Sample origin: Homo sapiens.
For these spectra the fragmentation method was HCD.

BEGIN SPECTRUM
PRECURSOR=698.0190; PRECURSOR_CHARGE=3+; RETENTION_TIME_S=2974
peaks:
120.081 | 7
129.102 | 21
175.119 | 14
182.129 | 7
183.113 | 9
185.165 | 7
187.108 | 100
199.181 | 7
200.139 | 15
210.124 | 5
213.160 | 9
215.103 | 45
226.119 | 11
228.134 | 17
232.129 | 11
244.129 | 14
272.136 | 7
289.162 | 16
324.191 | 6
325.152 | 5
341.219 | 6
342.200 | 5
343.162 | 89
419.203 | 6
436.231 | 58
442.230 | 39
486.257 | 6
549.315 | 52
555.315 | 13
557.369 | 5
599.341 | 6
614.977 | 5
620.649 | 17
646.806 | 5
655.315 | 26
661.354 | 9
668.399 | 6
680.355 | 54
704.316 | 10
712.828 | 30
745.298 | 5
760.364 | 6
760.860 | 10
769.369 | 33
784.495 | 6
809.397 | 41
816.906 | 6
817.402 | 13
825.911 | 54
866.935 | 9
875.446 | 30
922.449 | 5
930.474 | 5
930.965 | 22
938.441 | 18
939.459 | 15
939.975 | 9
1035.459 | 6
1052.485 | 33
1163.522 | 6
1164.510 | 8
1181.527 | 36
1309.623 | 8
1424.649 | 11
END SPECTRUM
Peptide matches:
1) DVQVLLDKENEEMLFNR (firm)
Monoisotopic mass: 2091.0307 Da | Species: Homo sapiens | Order not fixed by the main ion series: D1-V2
Annotated peaks:
175.119 y(1) +R
289.162 y(2) +N
436.231 y(3) +F
549.315 y(4) +L
680.355 y(5) +M
809.397 y(6) +E
938.441 y(7) +E
1052.485 y(8) +N
1181.527 y(9) +E
1309.623 y(10) +K
655.315 y(10)++
1424.649 y(11) +D
712.828 y(11)++
769.369 y(12)++ +L
825.911 y(13)++ +L
875.446 y(14)++ +V
215.103 b(2) +DV
343.162 b(3) +Q
442.230 b(4) +V
555.315 b(5) +L
668.399 b(6) +L
272.136 y(2)-NH3
419.203 y(3)-NH3
1035.459 y(8)-NH3
1163.522 y(9)-H2O
1164.510 y(9)-NH3
646.806 y(10)-NH3++
704.316 y(11)-NH3++
760.364 y(12)-H2O++
760.860 y(12)-NH3++
816.906 y(13)-H2O++
817.402 y(13)-NH3++
866.935 y(14)-NH3++
930.474 y(15)-H2O++
930.965 y(15)-NH3++
325.152 b(3)-H2O
187.108 a(2)
185.165 int(VL-CO)
200.139 int(VQ-CO)
213.160 int(VL)
228.134 int(VQ)
244.129 int(DK)
341.219 int(QVL)
342.200 int(LLD)
486.257 int(LDKE)
120.081 immonium F